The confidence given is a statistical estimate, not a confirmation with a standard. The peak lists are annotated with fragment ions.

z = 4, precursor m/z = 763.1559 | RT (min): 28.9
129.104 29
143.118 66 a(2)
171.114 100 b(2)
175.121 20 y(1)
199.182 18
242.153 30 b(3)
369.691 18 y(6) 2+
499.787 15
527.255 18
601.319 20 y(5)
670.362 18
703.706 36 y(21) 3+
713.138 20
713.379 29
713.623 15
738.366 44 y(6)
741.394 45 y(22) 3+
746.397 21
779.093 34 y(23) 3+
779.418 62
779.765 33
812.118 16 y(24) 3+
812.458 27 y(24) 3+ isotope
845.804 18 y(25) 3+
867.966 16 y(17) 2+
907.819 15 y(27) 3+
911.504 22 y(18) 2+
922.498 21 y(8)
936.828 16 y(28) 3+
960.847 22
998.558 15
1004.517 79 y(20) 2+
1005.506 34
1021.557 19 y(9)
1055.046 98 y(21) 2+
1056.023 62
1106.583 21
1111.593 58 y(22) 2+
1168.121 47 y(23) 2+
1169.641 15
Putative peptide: VAASDATVLITGESGTGKEVAAVAIHQNSPR (probable, 90%)
Mods: none | Chemical formula: C129H217N39O46 | Monoisotopic mass: 3048.5840 Da | Mass error: +3.4 ppm | Matched intensity: 66% | Backbone bonds with an ion: 16 of 30 | Measured neutral mass: 3048.594 Da | Residues whose order the peaks leave open: V1-A2, D5-A6, G12-E13, G15-A22, A24-I25, Q27-P30

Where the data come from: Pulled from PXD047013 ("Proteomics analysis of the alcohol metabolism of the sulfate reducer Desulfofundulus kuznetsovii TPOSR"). Sampled organism(s): Desulfofundulus sp. TPOSR. The protease here was trypsin. The peptide ions were fragmented by HCD; the mass spectrometer was Orbitrap Exploris 480.